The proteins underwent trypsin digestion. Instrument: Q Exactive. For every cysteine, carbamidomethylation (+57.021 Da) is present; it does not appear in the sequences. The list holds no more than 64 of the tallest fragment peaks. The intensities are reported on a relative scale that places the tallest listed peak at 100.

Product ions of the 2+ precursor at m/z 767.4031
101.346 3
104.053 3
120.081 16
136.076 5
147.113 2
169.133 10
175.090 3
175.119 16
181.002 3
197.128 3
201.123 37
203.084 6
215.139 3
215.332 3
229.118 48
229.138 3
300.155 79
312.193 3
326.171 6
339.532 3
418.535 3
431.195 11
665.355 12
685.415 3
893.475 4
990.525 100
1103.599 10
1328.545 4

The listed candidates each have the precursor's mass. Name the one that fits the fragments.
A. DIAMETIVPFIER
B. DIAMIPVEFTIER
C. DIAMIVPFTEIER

The answer is B. The number of matched b and y ions is 5 for A, 8 for B and 6 for C.

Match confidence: 99%
Assignments:
  990.525 y8
  300.155 b3
  229.118 b2
  201.123 a2
  120.081 immonium F
  175.119 y1
  665.355 y5
  431.195 b4
  1103.599 y9
  169.133 internal-PV-CO
  326.171 internal-PVE
  203.084 internal-AM
  893.475 y7
  197.128 internal-PV
  104.053 immonium M
  215.139 internal-TI
  175.090 internal-AM-CO